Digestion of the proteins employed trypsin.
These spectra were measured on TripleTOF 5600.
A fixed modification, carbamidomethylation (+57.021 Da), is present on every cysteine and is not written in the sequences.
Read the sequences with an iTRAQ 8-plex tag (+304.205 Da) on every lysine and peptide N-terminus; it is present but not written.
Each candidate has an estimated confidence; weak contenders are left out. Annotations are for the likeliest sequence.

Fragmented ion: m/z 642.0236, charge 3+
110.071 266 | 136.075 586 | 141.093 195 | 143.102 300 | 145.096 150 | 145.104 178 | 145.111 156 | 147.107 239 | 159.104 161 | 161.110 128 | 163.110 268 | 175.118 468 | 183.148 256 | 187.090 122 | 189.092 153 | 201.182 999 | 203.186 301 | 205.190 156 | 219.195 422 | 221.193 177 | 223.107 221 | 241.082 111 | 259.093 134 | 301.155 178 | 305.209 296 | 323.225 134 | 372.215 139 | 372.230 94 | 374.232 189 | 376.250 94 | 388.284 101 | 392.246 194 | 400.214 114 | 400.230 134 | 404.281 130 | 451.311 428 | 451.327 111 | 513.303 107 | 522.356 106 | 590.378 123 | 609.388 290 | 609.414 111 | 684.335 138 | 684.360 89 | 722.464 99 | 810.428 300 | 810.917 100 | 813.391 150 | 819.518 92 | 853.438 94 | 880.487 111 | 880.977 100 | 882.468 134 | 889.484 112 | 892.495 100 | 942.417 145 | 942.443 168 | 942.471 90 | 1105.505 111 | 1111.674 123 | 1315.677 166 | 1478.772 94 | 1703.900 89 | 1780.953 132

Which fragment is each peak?
imm. Y (136.075) | y1+ (175.118) | b1+ (392.246) | b5+ (942.443) | b4+ (813.391) | y6+ (1111.674) | b6+ (1105.505) | b3+ (684.360)

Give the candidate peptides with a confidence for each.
{"SYEEEYVLKR": "confident, 99%"}

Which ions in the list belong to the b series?
b1, b3, b4, b5 and b6.

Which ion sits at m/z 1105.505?
m/z 1105.505: b6+, the first 6 residues (SYEEEY), charge 1+.

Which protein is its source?
2Fe-2S ferredoxin-type domain-containing protein (Ahy_B09g095250, A0A444XE35), residues 116 to 125; number of other genes with the same peptide: 2.

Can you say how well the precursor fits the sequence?
The calculated value is m/z 642.0260, and the resulting error is -3.8 ppm.